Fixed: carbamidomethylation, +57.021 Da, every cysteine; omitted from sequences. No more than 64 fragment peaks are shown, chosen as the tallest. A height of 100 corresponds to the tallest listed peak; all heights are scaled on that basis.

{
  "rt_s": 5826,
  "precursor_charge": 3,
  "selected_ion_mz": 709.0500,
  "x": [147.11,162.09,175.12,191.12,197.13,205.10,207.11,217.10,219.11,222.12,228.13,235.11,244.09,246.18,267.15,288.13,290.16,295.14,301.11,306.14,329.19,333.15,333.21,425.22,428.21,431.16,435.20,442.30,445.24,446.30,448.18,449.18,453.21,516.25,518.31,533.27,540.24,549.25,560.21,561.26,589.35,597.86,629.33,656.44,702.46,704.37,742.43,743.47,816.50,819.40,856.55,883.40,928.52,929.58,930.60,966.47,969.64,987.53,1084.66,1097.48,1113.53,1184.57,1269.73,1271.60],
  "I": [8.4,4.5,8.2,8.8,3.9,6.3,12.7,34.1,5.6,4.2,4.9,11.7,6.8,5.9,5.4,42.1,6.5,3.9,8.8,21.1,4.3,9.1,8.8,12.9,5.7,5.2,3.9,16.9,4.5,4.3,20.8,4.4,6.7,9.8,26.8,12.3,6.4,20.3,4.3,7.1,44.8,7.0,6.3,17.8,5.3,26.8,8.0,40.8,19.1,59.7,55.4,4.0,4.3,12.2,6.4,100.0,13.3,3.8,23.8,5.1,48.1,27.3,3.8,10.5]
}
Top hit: [Acetyl]-HKPAFTEEDVLNIFPVVK
Conf.: very low, 35%
Observed mass: 2124.128 Da
Matched peaks:
549.25  b(9)^2+
816.50  y(7)
442.30  y(4)
929.58  y(8)
147.11  y(1)
290.16  b(2)-18
540.24  b(9)-18^2+
246.18  y(2)
1097.48  b(9)

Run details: Sample organism: Mus musculus. Experimental condition: strain: C57BL/6; material: jejunum enterocytes. Digestion: trypsin. Fragmentation mode: HCD.